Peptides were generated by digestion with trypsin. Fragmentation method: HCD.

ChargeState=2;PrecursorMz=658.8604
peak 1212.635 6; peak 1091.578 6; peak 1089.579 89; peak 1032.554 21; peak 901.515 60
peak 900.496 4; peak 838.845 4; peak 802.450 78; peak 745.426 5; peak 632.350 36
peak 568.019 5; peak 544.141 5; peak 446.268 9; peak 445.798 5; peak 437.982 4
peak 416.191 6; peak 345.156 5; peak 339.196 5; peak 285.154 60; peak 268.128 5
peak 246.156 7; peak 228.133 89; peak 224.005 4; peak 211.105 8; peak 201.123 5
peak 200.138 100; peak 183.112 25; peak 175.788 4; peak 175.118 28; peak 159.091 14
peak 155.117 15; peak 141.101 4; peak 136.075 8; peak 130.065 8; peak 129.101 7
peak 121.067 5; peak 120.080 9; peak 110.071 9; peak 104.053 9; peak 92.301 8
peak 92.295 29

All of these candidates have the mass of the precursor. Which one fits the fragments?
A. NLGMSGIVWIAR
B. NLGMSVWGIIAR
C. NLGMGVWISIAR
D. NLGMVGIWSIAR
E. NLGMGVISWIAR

D, sequence NLGMVGIWSIAR. Looking at matched b and y ions, we get 8 for A, 8 for B, 10 for C, 12 for D and 10 for E.

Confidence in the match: 0.99
Annotation:
mz,ion
104.05,M immonium
159.09,W immonium
175.12,y1
183.11,internal SI-H2O
200.14,a2
201.12,internal SI
211.11,b2-NH3
228.13,b2
246.16,y2
268.13,b3-NH3
285.15,b3
345.16,internal GMVG
416.19,b4
446.27,y4
632.35,y5
745.43,y6
802.45,y7
901.52,y8
1032.55,y9
1089.58,y10